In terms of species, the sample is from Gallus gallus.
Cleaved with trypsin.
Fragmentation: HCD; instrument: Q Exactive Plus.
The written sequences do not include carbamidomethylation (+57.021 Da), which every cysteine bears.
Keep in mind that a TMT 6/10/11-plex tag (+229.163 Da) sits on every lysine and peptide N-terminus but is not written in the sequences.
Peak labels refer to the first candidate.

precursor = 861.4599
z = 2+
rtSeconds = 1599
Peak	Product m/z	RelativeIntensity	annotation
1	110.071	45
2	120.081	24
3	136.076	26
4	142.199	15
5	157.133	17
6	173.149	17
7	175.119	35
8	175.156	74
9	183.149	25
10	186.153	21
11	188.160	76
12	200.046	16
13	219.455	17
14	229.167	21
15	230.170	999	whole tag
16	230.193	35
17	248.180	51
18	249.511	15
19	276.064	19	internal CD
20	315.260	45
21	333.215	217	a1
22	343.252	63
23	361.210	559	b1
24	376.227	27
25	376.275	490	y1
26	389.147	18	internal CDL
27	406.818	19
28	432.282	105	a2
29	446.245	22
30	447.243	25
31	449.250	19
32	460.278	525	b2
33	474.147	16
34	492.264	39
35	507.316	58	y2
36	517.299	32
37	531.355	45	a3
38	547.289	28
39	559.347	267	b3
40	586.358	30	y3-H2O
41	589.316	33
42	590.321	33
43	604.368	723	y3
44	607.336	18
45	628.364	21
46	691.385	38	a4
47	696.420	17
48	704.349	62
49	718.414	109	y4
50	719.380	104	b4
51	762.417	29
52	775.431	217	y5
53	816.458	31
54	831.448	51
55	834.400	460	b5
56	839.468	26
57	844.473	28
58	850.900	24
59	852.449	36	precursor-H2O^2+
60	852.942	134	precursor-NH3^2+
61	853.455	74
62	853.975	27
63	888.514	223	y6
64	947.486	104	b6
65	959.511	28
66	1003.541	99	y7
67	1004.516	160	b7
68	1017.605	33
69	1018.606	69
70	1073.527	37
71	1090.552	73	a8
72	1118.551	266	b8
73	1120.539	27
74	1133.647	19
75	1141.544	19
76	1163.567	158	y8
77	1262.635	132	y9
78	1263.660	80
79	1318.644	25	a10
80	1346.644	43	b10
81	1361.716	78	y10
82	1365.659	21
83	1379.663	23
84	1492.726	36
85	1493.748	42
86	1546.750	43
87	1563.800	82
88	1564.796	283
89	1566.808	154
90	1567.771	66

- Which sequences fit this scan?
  {"MVVCDLGNPMK": "99%"}

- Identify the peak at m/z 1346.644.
  m/z 1346.644 is identified as b10, representing the first 10 residues (MVVCDLGNPM), charge 1+.

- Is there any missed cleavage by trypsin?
  Missed sites: 0.

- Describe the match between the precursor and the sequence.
  The calculated value is m/z 861.4613, and the resulting error is -1.6 ppm.

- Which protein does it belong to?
  Integrin alpha-V (ITGAV, P26008), residues 694 to 704.